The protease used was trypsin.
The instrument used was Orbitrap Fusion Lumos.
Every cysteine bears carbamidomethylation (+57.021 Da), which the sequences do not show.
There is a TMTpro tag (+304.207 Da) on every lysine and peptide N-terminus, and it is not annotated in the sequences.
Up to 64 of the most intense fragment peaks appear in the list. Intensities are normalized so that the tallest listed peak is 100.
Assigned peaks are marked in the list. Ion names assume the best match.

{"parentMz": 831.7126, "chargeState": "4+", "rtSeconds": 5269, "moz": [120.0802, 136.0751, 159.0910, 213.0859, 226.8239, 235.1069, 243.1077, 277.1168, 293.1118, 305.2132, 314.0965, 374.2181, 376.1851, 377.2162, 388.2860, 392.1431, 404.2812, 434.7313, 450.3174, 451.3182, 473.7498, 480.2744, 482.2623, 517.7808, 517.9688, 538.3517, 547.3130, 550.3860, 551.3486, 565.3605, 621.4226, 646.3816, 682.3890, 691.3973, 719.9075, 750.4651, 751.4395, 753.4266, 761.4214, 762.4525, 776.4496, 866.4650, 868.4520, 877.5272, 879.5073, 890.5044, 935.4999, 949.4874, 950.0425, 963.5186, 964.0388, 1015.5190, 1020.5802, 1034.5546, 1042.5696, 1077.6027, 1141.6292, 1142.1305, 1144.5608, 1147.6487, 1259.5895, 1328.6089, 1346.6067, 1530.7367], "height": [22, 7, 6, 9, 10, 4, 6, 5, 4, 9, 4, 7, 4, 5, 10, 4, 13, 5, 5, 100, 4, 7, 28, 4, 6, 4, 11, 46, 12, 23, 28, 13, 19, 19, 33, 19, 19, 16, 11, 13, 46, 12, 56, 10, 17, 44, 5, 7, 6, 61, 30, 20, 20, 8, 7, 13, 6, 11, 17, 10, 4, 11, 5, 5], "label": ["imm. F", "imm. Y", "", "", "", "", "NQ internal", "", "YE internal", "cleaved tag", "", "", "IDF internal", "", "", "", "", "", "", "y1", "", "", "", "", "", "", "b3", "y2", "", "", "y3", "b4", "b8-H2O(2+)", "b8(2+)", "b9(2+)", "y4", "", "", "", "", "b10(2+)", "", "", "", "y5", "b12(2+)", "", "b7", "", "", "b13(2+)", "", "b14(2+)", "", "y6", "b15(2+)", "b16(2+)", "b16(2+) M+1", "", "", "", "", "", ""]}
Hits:
- GANVTSDKGIIDFLNQYEEAVK [0.99]
Chemical formula: C130[13C]21H242N30[15N]6O46
Calculated mass: 3322.8231 Da
Matched intensity: 54%
Neutral mass: 3322.821 Da
Order not fixed by the main ion series: G1-N3, T5-D7, I11-D12
Likely co-fragmented peptide: VFMADFEDSLAPDWNK, charge 3, m/z 831.76; its peaks: b2 551.35, y2 565.36, y3 751.44, b4 753.43, y4 866.47, b5 868.45, y5 963.52, b6 1015.52, y6 1034.55, b7 1144.56, b8 1259.59, b11 1530.74